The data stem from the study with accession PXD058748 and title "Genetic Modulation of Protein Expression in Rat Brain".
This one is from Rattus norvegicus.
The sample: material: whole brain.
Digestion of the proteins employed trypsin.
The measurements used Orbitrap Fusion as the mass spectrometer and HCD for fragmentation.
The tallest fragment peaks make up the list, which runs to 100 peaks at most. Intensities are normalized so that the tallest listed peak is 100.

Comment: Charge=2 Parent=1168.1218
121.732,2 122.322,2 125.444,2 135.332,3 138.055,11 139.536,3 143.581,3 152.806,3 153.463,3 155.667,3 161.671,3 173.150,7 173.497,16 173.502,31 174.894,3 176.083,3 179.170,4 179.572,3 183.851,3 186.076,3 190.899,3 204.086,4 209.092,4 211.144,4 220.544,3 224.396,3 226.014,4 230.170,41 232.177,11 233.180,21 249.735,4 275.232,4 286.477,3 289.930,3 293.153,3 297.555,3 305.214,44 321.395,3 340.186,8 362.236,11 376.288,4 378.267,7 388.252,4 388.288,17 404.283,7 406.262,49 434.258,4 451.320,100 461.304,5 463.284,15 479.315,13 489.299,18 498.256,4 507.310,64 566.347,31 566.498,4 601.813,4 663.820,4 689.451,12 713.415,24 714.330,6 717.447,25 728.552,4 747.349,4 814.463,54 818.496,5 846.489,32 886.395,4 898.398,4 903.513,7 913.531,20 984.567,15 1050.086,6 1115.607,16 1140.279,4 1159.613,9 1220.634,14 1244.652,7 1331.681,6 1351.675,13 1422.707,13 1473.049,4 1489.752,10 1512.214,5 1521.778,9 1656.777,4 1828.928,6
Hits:
1) (tmtpro)-TTPLEGTSEMAVTFDK(tmtpro) 0.99
Calculated monoisotopic mass: 2334.2274 Da
Error: +0.7 ppm
Share of listed intensity explained: 64%
Bond coverage: 14 of 15
Source protein: Complement C1q tumor necrosis factor-related protein 4 (C1qtnf4, A6HN85)
Position in protein: 36-51
Protein's organism: Rattus norvegicus
Precursor neutral mass: 2334.229 Da
Order not fixed by the main ion series: P3-L4
Annotated peaks: 211.144 -> internal-PL; 305.214 -> intact tag; 340.186 -> internal-PLE; 378.267 -> a1; 406.262 -> b1; 451.320 -> y1; 479.315 -> a2; 489.299 -> b2-H2O; 498.256 -> internal-PLEGT; 507.310 -> b2; 566.347 -> y2; 689.451 -> a4; 713.415 -> y3; 717.447 -> b4; 814.463 -> y4; 818.496 -> a5; 846.489 -> b5; 903.513 -> b6; 913.531 -> y5; 984.567 -> y6; 1115.607 -> y7; 1159.613 -> p-NH3++; 1220.634 -> b9; 1244.652 -> y8; 1331.681 -> y9; 1351.675 -> b10; 1422.707 -> b11; 1489.752 -> y11; 1521.778 -> b12; 1828.928 -> y14